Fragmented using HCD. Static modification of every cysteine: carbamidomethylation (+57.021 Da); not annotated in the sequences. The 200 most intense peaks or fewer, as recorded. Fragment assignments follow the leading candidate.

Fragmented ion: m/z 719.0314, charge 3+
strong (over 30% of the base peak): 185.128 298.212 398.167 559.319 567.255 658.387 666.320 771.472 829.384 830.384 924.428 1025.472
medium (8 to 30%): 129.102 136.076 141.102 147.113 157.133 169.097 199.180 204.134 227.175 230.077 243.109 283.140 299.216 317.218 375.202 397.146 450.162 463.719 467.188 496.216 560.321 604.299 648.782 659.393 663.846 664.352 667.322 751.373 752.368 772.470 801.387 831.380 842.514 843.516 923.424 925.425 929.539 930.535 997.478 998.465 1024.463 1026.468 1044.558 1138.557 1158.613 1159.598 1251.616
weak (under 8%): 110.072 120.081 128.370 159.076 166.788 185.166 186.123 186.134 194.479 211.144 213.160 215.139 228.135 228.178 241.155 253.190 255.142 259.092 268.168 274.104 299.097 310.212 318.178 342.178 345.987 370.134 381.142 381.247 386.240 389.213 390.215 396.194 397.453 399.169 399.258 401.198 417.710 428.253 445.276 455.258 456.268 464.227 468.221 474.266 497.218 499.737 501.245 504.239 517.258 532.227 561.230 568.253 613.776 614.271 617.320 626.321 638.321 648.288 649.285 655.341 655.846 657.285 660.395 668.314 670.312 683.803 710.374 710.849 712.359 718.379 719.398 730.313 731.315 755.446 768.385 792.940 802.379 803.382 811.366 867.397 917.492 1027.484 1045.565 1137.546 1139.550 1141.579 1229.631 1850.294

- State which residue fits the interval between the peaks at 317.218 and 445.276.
  The two peaks differ by 128.058; this matches glutamine (Q), residue mass 128.059.

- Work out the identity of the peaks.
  {"147.113": "y1 +K", "204.134": "y2 +G", "317.218": "y3 +L", "445.276": "y4 +Q", "559.319": "y5 +N", "658.387": "y6 +V", "771.472": "y7 +L", "386.240": "y7²⁺", "842.514": "y8 +A", "929.539": "y9 +S", "1044.558": "y10 +D", "1158.613": "y11 +N", "663.846": "y13²⁺ +PA", "397.146": "b4", "496.216": "b5 +V", "567.255": "b6 +A", "666.320": "b7 +V", "829.384": "b8 +Y", "463.719": "b9²⁺ +P", "997.478": "b10 +A", "613.776": "b12²⁺ +ND", "657.285": "b13²⁺ +S", "129.102": "y1-H2O", "186.123": "y2-H2O", "428.253": "y4-NH3", "456.268": "y9-H2O²⁺", "1141.579": "y11-NH3", "655.341": "y13-NH3²⁺", "811.366": "b8-H2O", "648.288": "b13-H2O²⁺", "648.782": "b13-NH3²⁺", "683.803": "b14-H2O²⁺", "468.221": "a5", "638.321": "a7", "801.387": "a8", "141.102": "int PA-CO", "157.133": "int AL-CO", "159.076": "int SA", "169.097": "int PA", "185.128": "int AL", "185.166": "int LV-CO", "213.160": "int LV", "230.077": "int ND", "243.109": "int NQ", "274.104": "int DSA", "283.140": "int PAN", "342.178": "int VNQ", "398.167": "int PAND", "455.258": "int LVNQ", "110.072": "imm H", "136.076": "imm Y", "186.134": "int AL 13C", "399.169": "int PAND 13C", "497.218": "b5 13C", "560.321": "y5 13C", "568.253": "b6 13C", "649.285": "b13-NH3²⁺ 13C", "655.846": "y13-NH3²⁺ 13C", "659.393": "y6 13C", "660.395": "y6 13C2", "664.352": "y13²⁺ 13C", "667.322": "b7 13C", "772.470": "y7 13C", "830.384": "b8 13C", "831.380": "b8 13C2", "843.516": "y8 13C", "930.535": "y9 13C", "1045.565": "y10 13C"}

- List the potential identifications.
  SGDHVAVYPANDSALVNQLGK
Confidence in the match: confident